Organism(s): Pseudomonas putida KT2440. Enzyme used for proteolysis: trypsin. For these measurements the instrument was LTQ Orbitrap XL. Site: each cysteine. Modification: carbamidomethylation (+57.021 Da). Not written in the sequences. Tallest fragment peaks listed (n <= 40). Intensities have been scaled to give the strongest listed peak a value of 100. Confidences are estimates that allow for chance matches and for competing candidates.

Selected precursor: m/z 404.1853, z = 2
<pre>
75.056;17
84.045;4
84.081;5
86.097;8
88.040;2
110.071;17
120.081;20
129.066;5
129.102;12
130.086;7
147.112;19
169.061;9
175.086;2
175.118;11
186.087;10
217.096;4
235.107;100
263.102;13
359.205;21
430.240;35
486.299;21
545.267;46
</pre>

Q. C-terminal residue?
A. Arginine [R].

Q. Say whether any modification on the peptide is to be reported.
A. No modifications to list.

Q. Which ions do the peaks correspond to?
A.
175.12  y1 +R
359.21  y3 +PS
430.24  y4 +A
545.27  y5 +D
263.10  b2 +DF
88.04  a1
235.11  a2
120.08  immonium F

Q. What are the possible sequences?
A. DFDAPSR, 98%